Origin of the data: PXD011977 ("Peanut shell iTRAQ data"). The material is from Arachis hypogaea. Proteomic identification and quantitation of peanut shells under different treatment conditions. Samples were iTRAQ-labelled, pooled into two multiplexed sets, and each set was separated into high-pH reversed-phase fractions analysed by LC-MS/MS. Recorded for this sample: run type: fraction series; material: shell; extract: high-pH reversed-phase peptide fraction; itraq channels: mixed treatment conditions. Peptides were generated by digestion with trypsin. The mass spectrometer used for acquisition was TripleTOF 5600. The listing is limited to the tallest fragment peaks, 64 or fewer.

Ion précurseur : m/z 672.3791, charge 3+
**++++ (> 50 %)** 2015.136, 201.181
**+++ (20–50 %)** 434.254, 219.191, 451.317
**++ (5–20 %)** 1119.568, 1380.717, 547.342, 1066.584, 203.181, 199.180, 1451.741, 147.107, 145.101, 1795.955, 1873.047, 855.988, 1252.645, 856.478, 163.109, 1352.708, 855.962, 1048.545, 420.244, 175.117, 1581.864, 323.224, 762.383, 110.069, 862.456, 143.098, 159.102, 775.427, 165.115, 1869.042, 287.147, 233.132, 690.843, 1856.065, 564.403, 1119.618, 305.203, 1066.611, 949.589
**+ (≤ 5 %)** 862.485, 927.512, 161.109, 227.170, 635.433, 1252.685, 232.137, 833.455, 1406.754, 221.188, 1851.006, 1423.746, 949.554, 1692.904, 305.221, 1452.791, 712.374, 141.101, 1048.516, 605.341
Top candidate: [iTRAQ8plex]-EIFRTDGEQALK[iTRAQ8plex]
Confidence in the match: possible, 50%
Also possible: [iTRAQ8plex]-ELFRTDGEQALK[iTRAQ8plex] (possible, 50%)
Observed mass: 2014.115 Da
Interpreted peaks under the best match: 451.32 [y1], 564.40 [y2], 635.43 [y3], 949.55 [y6], 1581.86 [y11], 434.25 [b1], 547.34 [b2], 1066.58 [b6], 1252.65 [b8], 1380.72 [b9], 1451.74 [b10], 1352.71 [a9], 1423.75 [a10], 2015.14 [p]